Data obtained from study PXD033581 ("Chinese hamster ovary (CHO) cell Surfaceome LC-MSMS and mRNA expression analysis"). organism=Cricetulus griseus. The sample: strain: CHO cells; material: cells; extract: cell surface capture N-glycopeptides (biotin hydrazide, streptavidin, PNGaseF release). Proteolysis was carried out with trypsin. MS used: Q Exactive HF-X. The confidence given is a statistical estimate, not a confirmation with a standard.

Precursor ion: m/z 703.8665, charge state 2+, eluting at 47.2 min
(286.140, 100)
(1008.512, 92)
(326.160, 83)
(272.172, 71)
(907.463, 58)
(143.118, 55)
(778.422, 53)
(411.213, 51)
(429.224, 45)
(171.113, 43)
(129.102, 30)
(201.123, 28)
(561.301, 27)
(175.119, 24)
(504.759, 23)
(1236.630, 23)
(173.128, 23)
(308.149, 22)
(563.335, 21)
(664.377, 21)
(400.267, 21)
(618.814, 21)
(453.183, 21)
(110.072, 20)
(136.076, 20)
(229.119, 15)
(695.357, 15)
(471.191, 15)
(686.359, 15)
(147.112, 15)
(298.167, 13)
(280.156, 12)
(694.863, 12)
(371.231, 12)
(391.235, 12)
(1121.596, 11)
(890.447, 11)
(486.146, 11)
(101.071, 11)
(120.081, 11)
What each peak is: 175.119 (y1), 272.172 (y2), 400.267 (y3), 563.335 (y4), 664.377 (y5), 778.422 (y6), 907.463 (y7), 1008.512 (y8), 504.759 (y8²⁺), 1121.596 (y9), 561.301 (y9²⁺), 1236.630 (y10), 618.814 (y10²⁺), 171.113 (b2), 286.140 (b3), 143.118 (a2), 694.863 (precursor-H2O²⁺), 695.357 (precursor-NH3²⁺), 201.123 (int(LN[+0.9840]-CO)), 229.119 (int(LN[+0.9840])), 136.076 (Y immonium)
Proposed peptides:
#1 GLN[+0.9840]LTENTYKPR, 99%
Mods: deamidation on N3
Elemental formula: C61H99N17O21
Error: -1.2 ppm
Organism: Cricetulus griseus